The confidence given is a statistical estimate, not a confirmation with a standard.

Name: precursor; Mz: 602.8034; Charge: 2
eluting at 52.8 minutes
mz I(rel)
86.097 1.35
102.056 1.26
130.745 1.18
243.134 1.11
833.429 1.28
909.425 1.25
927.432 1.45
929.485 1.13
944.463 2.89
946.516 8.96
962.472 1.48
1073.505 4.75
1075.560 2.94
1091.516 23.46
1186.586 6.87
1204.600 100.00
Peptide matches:
- EELRRMEEL [0.99]
PTMs: none; Elemental formula: C49H85N15O18S; Calculated mass: 1203.5918 Da; Precursor mass error: +0.4 ppm; Matched intensity: 79%; Observed mass: 1203.592 Da
What each peak is: 86.097: imm(L/I), 102.056: a1, 243.134: y2-H2O, 833.429: y6, 927.432: b7-NH3, 929.485: y7-NH3, 944.463: b7, 946.516: y7, 1073.505: b8, 1075.560: y8, 1204.600: precursor

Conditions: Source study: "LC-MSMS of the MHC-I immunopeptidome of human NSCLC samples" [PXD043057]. The sample was sourced from Homo sapiens. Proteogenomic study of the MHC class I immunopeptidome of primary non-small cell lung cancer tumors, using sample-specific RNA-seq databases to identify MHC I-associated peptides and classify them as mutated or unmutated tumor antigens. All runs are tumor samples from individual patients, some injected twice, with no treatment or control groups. The peptides were measured without protease digestion. Measurements were performed with orbitrap as the instrument.